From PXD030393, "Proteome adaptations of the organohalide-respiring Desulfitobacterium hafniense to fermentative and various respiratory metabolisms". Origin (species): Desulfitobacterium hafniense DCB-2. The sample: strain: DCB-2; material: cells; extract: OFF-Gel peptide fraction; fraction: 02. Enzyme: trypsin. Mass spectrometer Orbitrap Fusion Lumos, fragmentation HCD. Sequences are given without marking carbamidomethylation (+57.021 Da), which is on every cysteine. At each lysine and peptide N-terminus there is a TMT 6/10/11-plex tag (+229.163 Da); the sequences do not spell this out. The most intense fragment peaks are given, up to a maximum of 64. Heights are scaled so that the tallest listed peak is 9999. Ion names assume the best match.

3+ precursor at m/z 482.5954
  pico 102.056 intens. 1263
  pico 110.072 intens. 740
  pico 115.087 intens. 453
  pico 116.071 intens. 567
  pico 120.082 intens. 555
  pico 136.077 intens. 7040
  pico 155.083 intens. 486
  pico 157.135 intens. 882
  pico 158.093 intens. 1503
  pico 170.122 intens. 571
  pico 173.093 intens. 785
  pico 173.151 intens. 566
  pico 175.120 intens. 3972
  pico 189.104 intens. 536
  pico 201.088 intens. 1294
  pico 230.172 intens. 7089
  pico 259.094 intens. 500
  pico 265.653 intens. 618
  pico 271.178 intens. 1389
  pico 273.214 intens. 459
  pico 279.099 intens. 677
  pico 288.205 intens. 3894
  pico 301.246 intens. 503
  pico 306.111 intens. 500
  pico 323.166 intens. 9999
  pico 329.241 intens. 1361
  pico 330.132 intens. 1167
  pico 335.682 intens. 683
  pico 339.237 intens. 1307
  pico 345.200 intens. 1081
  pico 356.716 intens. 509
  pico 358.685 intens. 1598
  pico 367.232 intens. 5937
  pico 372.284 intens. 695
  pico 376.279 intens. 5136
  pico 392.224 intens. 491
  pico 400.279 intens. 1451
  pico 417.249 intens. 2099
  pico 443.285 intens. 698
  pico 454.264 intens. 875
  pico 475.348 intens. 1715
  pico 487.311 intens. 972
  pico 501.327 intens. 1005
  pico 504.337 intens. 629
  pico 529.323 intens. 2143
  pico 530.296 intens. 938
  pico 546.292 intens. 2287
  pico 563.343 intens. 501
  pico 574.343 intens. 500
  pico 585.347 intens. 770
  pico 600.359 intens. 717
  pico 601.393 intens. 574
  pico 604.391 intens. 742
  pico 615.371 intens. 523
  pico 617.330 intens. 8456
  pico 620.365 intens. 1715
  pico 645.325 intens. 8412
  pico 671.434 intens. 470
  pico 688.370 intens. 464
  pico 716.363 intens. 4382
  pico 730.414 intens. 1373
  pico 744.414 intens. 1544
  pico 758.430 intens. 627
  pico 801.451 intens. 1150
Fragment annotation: immonium E = 102.056, immonium H = 110.072, immonium Y = 136.077, y1-NH3 = 158.093, int(AE-CO) = 173.093, y1 = 175.120, int(AE) = 201.088, tag ion = 230.172, int(EE) = 259.094, b2^2 = 265.653, y2-NH3 = 271.178, int(YD) = 279.099, y2 = 288.205, b3^2 = 323.166, int(AEE) = 330.132, a1 = 339.237, b4^2 = 358.685, b1 = 367.232, y7-H2O^2 = 392.224, y3 = 417.249, b2 = 530.296, y4 = 546.292, y5 = 617.330, b3 = 645.325, a4 = 688.370, b4 = 716.363, y6 = 730.414, y7 = 801.451
Leading candidate: HYDAIAEELR (0.99)
Calculated mass: 1444.7513 Da
Precursor error: +9.0 ppm
Explained intensity: 71%
Protein's organism: Desulfitobacterium hafniense